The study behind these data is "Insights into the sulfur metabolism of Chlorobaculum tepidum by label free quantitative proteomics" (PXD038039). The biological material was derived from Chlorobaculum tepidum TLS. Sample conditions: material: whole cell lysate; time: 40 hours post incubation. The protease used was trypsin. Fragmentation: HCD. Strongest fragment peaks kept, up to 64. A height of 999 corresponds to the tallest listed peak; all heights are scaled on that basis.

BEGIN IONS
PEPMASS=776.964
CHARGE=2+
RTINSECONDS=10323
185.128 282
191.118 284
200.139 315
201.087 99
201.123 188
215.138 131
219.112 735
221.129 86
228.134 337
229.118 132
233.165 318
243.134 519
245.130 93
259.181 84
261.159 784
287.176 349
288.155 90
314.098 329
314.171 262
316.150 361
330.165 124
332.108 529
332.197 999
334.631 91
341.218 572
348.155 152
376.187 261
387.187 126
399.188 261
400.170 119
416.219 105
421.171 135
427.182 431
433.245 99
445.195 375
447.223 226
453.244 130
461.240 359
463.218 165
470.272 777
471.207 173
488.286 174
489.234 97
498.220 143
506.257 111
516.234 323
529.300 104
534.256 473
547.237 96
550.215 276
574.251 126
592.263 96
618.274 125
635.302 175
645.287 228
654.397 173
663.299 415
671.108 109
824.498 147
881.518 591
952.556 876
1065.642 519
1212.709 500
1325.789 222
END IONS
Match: NLLFIAGGIALPPTR (prob. 99%)
Modified residues: none
Chemical formula: C73H121N19O18
Calculated monoisotopic mass: 1551.9137 Da
Intensity explained: 35%
Bonds covered: 8 of 14
Source protein: Hydrogenase/sulfur reductase, gamma subunit (hydG-2, Q8KD07)
Species: Chlorobaculum tepidum
Precursor neutral mass: 1551.913 Da
Order taken from the database: N1-L2, G8-I9, A10-L11, P12-R15
Annotated peaks: a2 200.14, b2 228.13, internal-FIA 332.20, b3 341.22, y4-NH3 453.24, y4 470.27, b4 488.29, y6 654.40, y8 824.50, y9 881.52, y10 952.56, y11 1065.64, y12 1212.71, y13 1325.79